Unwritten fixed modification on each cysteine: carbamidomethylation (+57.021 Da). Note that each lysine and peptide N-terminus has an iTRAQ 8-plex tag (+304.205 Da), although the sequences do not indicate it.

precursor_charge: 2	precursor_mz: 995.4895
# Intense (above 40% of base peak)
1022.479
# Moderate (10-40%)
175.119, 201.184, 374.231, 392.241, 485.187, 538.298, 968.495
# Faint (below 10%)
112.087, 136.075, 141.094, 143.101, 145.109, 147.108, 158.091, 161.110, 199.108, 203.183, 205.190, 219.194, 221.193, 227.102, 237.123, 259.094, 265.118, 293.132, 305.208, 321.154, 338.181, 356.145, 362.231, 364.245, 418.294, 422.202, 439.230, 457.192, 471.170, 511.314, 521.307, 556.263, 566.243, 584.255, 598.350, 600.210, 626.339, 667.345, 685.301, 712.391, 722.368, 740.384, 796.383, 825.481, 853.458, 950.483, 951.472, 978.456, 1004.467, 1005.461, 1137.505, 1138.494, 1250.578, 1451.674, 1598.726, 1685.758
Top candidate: SFSNLDPEEEVTYR
Estimated confidence: very strong
PTMs: only the fixed ones | Monoisotopic mass: 1988.9634 Da | Matched intensity: 79% | Bond coverage: 12 of 13 | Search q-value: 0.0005 | Species: Phaeodactylum tricornutum | Precursor neutral mass: 1988.964 Da | Stretches of unproven order: P7-E8
Ions assigned: 112.09 is imm(R-NH3), 136.08 is imm(Y), 158.09 is y1-NH3, 175.12 is y1, 199.11 is PE-CO internal, 227.10 is PE internal, 237.12 is TY-CO internal, 259.09 is EE internal, 265.12 is TY internal, 321.15 is y2-NH3, 338.18 is y2, 356.15 is PEE internal, 364.25 is a1, 392.24 is b1, 422.20 is y3-NH3, 439.23 is y3, 471.17 is DPEE internal, 485.19 is PEEE internal, 511.31 is a2, 521.31 is b2-H2O, 538.30 is y4, 584.26 is PEEEV internal, 598.35 is a3, 626.34 is b3, 667.35 is y5, 685.30 is PEEEVT internal, 712.39 is a4, 722.37 is b4-H2O, 740.38 is b4, 796.38 is y6, 825.48 is a5, 853.46 is b5, 950.48 is b6-H2O, 951.47 is b6-NH3, 968.50 is b6, 1004.47 is y8-H2O, 1005.46 is y8-NH3, 1022.48 is y8, 1137.51 is y9, 1250.58 is y10, 1451.67 is y12, 1598.73 is y13

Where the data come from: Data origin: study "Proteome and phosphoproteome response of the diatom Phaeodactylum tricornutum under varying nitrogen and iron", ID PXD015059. This one is from Phaeodactylum tricornutum. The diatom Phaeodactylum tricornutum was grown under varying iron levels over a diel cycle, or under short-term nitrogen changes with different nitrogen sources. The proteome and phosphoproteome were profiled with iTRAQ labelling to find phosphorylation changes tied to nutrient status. Experimental condition: material: cells. The digest was prepared with trypsin. Instrument: LTQ Orbitrap Velos.